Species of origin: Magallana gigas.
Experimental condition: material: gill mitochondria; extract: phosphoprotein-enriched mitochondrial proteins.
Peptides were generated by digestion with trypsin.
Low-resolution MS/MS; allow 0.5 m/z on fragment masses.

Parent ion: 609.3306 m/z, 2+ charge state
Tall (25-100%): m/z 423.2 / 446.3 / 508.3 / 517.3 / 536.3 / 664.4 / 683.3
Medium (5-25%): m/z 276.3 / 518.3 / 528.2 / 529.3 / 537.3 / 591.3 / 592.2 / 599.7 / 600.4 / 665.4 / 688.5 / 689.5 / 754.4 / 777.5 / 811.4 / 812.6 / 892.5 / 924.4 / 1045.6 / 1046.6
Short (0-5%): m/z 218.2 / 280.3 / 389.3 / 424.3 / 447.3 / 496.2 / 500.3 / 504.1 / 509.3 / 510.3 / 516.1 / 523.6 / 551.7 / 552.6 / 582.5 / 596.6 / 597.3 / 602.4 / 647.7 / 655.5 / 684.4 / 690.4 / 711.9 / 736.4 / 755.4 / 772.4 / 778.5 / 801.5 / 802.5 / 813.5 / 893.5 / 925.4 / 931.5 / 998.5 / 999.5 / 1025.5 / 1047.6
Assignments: y(2) at 276.3, b(4)-H2O at 423.2, b(4)-H2O isotope at 424.3, y(4) at 446.3, y(4) isotope at 447.3, y(5)-NH3 at 500.3, y(5) at 517.3, y(5) isotope at 518.3, b(5)-H2O at 536.3, b(5)-H2O isotope at 537.3, precursor-H2O++ at 600.4, y(6) at 664.4, y(6) isotope at 665.4, b(6)-H2O at 683.3, b(6)-H2O isotope at 684.4, b(7)-H2O at 754.4, b(7)-H2O isotope at 755.4, b(7) at 772.4, y(7) at 777.5, y(7) isotope at 778.5, b(8)-H2O at 811.4, y(8) at 892.5, y(8) isotope at 893.5, b(9)-H2O at 924.4, b(10)-H2O at 1025.5
Sequence: EPVDIFAGLTR (0.99)
Modifications: none
Chemical formula: C55H88N14O17
Calculated mass: 1216.6452 Da
Precursor error: +1.2 ppm
Explained intensity: 66%
Bonds covered: 6 of 10
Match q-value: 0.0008
Precursor neutral mass: 1216.647 Da
Order not fixed by the main ion series: E1-V3, G8-L9, T10-R11